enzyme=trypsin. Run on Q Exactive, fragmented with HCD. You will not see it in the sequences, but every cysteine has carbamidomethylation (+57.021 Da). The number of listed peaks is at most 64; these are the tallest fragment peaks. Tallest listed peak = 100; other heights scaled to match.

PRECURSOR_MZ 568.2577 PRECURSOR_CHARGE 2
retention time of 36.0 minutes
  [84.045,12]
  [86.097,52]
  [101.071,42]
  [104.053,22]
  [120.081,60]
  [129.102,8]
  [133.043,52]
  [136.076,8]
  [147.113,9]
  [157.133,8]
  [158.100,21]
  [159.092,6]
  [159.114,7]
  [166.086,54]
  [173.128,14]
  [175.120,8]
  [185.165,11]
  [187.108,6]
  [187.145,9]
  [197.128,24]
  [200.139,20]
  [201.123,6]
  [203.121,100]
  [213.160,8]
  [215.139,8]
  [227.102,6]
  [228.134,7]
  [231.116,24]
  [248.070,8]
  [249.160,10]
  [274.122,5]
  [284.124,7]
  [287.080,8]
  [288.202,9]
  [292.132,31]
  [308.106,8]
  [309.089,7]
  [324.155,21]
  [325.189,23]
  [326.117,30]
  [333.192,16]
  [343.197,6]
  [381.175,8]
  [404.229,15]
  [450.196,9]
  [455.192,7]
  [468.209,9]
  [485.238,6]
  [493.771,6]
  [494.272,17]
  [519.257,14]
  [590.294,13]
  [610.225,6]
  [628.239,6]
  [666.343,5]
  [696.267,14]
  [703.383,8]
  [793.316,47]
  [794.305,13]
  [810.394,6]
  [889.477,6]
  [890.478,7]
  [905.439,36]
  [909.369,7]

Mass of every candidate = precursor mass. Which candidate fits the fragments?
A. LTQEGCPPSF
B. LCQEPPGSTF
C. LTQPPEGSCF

C = LTQPPEGSCF. The matched b and y ions number 4 for A, 2 for B and 8 for C.

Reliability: near certain, 99%
Assignments: 120.081 is F immonium, 166.086 is y1, 86.097 is L/I immonium, 133.043 is C(cam) immonium, 793.316 is y7, 101.071 is Q immonium, 326.117 is y2, 197.128 is b2-H2O, 325.189 is b3-H2O, 324.155 is internal PPE, 696.267 is y6, 84.045 is E-H2O immonium, 468.209 is internal PPEGS, 187.145 is a2, 215.139 is b2, 381.175 is internal PPEG, 308.106 is y2-H2O, 284.124 is internal PEG, 810.394 is b8, 628.239 is internal PPEGSC, 343.197 is b3, 666.343 is b6